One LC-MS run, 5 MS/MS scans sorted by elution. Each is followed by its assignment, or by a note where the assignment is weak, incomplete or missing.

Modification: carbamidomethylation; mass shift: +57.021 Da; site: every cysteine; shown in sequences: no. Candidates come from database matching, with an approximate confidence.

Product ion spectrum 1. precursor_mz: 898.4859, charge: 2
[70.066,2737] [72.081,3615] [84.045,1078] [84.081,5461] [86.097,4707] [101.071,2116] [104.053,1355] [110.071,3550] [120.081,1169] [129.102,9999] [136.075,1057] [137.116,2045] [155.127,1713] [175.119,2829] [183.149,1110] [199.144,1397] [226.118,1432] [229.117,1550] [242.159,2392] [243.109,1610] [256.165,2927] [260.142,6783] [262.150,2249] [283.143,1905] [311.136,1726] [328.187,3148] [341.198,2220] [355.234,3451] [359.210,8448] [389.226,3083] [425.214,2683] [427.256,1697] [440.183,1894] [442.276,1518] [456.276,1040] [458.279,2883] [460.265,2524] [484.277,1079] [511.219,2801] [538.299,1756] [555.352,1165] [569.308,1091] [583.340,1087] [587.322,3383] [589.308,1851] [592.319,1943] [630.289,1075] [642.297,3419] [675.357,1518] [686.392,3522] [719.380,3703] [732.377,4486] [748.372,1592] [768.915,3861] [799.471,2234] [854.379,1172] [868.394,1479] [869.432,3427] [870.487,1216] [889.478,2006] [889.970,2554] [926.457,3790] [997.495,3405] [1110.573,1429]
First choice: MKVVEVLAGHGHLYSR (confidence 99%)
Explained peaks: 175.119 is y1, 262.150 is y2, 425.214 is y3, 538.299 is y4, 675.357 is y5, 732.377 is y6, 869.432 is y7, 926.457 is y8, 997.495 is y9, 1110.573 is y10, 719.380 is y13^2, 768.915 is y14^2, 260.142 is b2, 359.210 is b3, 458.279 is b4, 587.322 is b5, 686.392 is b6, 799.471 is b7, 341.198 is b3-H2O, 569.308 is b5-H2O, 889.478 is p-H2O^2, 889.970 is p-NH3^2, 199.144 is int VV, 229.117 is int VE, 328.187 is int VVE, 427.256 is int VVEV, 72.081 is imm V, 84.045 is imm E-H2O, 84.081 is imm K-NH3, 86.097 is imm L/I, 104.053 is imm M, 110.071 is imm H, 136.075 is imm Y

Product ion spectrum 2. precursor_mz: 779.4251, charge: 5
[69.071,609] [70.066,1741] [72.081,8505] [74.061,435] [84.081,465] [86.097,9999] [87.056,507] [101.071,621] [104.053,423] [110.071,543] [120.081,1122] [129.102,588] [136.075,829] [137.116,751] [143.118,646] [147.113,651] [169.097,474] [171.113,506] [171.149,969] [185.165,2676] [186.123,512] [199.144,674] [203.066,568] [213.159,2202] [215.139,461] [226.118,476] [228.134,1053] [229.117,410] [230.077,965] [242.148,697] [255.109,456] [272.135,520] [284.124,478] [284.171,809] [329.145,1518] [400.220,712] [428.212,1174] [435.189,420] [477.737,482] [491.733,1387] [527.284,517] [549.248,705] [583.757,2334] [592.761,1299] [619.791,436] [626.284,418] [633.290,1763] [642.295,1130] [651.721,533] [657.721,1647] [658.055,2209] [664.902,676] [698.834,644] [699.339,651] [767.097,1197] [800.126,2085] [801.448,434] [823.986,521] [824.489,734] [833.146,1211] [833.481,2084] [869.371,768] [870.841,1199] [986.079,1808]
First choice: DRPQEADGIDSVIVVDNVPQVGPDRLEKLKNVIHK (confidence 90%)
Explained peaks: 147.113 is y1, 74.061 is y1^2, 284.171 is y2, 823.986 is y14^2, 986.079 is y17^2, 657.721 is y17^3, 767.097 is y20^3, 800.126 is y21^3, 833.146 is y22^3, 870.841 is y23^3, 272.135 is b2, 626.284 is b5, 869.371 is b8, 435.189 is b8^2, 491.733 is b9^2, 549.248 is b10^2, 592.761 is b11^2, 642.295 is b12^2, 698.834 is b13^2, 129.102 is y1-H2O, 255.109 is b2-NH3, 583.757 is b11-H2O^2, 633.290 is b12-H2O^2, 143.118 is int GI-CO, 171.113 is int GI, 171.149 is int VV-CO, 185.165 is int VI-CO, 199.144 is int VV, 203.066 is int DS, 213.159 is int VI, 226.118 is int PQ, 228.134 is int QV, 229.117 is int ID, 230.077 is int DN, 329.145 is int QEA, 428.212 is int VVDN, 70.066 is imm P, 72.081 is imm V, 84.081 is imm K-NH3, 86.097 is imm L/I, 87.056 is imm N, 101.071 is imm Q, 110.071 is imm H, 658.055 is y17^3 13C, 699.339 is b13^2 13C, 824.489 is y14^2 13C, 833.481 is y22^3 13C

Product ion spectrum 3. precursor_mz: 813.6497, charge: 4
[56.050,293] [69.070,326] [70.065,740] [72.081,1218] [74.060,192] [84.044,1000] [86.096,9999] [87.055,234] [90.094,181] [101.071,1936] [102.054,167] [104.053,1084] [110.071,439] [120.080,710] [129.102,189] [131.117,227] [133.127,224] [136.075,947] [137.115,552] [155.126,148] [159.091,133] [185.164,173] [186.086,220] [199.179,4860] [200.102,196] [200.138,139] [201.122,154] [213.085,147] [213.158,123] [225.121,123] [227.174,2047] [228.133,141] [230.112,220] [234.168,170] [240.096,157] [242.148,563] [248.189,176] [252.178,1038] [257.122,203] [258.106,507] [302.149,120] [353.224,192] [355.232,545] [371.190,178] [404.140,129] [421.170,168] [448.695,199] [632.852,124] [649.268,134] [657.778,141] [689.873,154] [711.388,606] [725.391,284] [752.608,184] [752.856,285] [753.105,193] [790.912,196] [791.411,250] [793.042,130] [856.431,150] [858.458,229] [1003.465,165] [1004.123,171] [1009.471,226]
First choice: ILQEYVEHQVDDAMM(ox)ANAAQKFPFNTPK (confidence 60%) / ILQEYVEHQVDDAM(ox)MANAAQKFPFNTPK (confidence 25%)
The fragments leave the site open.
Explained peaks (first sequence): 74.060 is y1^2, 790.912 is y14^2, 856.431 is y15^2, 793.042 is y21^3, 227.174 is b2, 355.232 is b3, 1003.465 is b26^3, 129.102 is y1-H2O, 199.179 is a2, 186.086 is int AN, 200.102 is int AQ, 200.138 is int QV-CO, 228.133 is int QV, 242.148 is int LQ, 421.170 is int QEY, 70.065 is imm P, 72.081 is imm V, 84.044 is imm E-H2O, 86.096 is imm L/I, 87.055 is imm N, 101.071 is imm Q, 102.054 is imm E, 104.053 is imm M, 110.071 is imm H, 120.080 is imm F, 136.075 is imm Y, 791.411 is y14^2 13C

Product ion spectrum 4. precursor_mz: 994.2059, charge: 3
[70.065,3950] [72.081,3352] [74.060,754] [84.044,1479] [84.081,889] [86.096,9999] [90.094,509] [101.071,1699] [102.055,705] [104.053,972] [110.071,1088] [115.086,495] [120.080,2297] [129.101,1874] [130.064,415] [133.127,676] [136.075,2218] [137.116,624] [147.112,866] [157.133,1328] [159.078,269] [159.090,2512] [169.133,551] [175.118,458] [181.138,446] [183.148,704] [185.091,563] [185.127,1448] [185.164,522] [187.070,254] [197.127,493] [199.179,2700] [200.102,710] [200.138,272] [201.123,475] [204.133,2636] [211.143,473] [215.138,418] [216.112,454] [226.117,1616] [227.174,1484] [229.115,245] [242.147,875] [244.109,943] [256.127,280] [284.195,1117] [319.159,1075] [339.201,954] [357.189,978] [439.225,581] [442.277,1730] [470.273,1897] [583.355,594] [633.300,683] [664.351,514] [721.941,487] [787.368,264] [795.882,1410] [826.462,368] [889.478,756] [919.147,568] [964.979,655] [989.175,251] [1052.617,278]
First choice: LLGWIQNKVPQLPITNFNRDWQDGK (confidence 90%)
Explained peaks: 147.112 is y1, 74.060 is y1^2, 204.133 is y2, 319.159 is y3, 633.300 is y5, 795.882 is y13^2, 964.979 is y16^2, 227.174 is b2, 284.195 is b3, 470.273 is b4, 583.355 is b5, 1052.617 is b9, 129.101 is y1-H2O, 787.368 is y13-NH3^2, 199.179 is a2, 442.277 is a4, 169.133 is int VP-CO, 183.148 is int LP-CO, 197.127 is int VP, 211.143 is int LP, 215.138 is int IT, 226.117 is int PQ, 242.147 is int IQ, 339.201 is int PQL, 357.189 is int LGW, 70.065 is imm P, 72.081 is imm V, 84.044 is imm Q-NH3, 84.081 is imm K-NH3, 86.096 is imm L/I, 101.071 is imm Q, 120.080 is imm F, 159.090 is imm W

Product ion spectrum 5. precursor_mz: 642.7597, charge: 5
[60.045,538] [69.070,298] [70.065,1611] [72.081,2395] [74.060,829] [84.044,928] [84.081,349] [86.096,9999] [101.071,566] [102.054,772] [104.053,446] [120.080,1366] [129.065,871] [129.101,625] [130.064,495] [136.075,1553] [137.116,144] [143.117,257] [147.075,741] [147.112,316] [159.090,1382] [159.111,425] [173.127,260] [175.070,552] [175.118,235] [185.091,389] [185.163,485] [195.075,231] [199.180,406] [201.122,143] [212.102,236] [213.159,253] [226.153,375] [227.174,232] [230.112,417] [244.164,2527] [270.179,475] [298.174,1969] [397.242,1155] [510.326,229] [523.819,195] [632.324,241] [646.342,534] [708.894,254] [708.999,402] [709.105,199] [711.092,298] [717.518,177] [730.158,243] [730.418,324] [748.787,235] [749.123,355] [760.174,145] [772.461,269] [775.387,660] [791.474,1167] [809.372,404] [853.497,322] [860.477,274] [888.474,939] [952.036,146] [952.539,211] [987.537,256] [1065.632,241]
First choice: SSTQM(ox)TWGALFRHEILSRDPLLLAIIPK (confidence 90%)
Explained peaks: 147.112 is y1, 74.060 is y1^2, 244.164 is y2, 711.092 is y18^3, 748.787 is y19^3, 772.461 is y20^3, 791.474 is y21^3, 853.497 is y22^3, 175.070 is b2, 129.101 is y1-H2O, 226.153 is y2-H2O, 60.045 is a1, 147.075 is a2, 129.065 is int GA, 173.127 is int LS-CO, 199.180 is int IL-CO, 201.122 is int LS, 212.102 is int TQ-H2O, 227.174 is int IL, 230.112 is int TQ, 70.065 is imm P, 84.044 is imm E-H2O, 84.081 is imm K-NH3, 86.096 is imm L/I, 101.071 is imm Q, 102.054 is imm E, 104.053 is imm M, 120.080 is imm F, 159.090 is imm W, 749.123 is y19^3 13C

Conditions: The sample was taken from Homo sapiens. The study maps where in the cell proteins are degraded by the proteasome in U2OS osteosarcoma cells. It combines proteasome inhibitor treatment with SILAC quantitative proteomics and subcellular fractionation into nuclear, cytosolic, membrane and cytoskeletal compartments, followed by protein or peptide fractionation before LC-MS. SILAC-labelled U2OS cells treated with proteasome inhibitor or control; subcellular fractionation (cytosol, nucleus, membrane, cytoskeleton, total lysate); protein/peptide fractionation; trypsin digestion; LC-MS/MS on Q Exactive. Sample details: strain: U2OS; material: cells; method: SILAC labelling, Q Exactive. The proteins underwent trypsin digestion. Note that fragmentation was by HCD.